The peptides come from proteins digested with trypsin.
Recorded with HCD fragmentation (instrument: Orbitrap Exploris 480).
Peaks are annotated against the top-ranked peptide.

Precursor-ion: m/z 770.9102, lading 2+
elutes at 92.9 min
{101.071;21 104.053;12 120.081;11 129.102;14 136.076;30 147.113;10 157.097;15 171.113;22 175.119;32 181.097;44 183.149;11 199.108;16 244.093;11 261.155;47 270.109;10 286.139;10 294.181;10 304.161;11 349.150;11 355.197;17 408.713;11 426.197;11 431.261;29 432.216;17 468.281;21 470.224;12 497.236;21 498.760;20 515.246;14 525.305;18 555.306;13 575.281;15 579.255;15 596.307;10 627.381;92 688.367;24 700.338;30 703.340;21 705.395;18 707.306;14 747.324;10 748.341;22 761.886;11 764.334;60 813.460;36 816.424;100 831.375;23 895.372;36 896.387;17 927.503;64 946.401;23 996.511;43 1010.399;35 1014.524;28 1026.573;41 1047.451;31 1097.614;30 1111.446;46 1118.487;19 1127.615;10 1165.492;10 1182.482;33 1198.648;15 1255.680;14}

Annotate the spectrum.
147.113 is y1, 261.155 is y3, 431.261 is y5, 627.381 is y7, 813.460 is y8, 927.503 is y9, 1026.573 is y10, 1097.614 is y11, 1198.648 is y12, 1255.680 is y13, 157.097 is b2, 286.139 is b3, 515.246 is b6, 426.197 is b5-H2O, 497.236 is b6-H2O, 596.307 is b7-H2O, 129.102 is a2, 244.093 is internal-GEG

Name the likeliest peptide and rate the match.
VGEGTAVNWPVGIGGK
Estimated confidence: near certain, 99%
Looks chimeric with: IPSAVGYQPTLATDMGQM(+15.99)QER, charge 3, m/z 770.36; its peaks: 175.119 is y1, 304.161 is y2, 432.216 is y3, 468.281 is b5, 525.305 is b6, 579.255 is y4, 688.367 is b7, 764.334 is y6, 816.424 is b8, 895.372 is y7, 1010.399 is y8, 1014.524 is b10, 1111.446 is y9, 1127.615 is b11, 1182.482 is y10